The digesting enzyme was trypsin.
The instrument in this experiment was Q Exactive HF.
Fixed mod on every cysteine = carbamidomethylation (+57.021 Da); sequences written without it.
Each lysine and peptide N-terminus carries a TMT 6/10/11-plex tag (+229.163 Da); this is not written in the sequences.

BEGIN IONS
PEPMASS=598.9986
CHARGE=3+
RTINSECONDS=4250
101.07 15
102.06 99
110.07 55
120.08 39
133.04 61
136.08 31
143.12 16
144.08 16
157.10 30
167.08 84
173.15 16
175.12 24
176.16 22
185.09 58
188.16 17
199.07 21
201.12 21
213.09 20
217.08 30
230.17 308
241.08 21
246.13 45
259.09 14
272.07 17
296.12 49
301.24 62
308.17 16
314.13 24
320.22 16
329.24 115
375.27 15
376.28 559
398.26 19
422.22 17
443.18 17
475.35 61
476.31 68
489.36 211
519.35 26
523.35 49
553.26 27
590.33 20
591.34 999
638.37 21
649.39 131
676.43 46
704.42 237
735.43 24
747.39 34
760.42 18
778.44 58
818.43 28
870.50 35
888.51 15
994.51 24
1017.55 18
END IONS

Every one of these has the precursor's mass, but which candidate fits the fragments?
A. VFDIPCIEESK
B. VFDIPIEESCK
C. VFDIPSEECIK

Option C. Match counts for b and y ions: 6 for A, 6 for B and 11 for C.

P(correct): 0.99
Peak annotations: 376.28: y1; 489.36: y2; 649.39: y3; 778.44: y4; 994.51: y6; 329.24: b1; 476.31: b2; 591.34: b3; 704.42: b4; 888.51: b6; 1017.55: b7; 760.42: y4-H2O; 870.50: b6-H2O; 301.24: a1; 676.43: a4; 157.10: internal-PS-CO; 167.08: internal-PS-H2O; 185.09: internal-PS; 199.07: internal-SE-H2O; 217.08: internal-SE; 241.08: internal-EE-H2O; 259.09: internal-EE; 296.12: internal-PSE-H2O; 314.13: internal-PSE; 443.18: internal-PSEE; 102.06: E immonium; 120.08: F immonium; 133.04: C(cam) immonium; 230.17: tag ion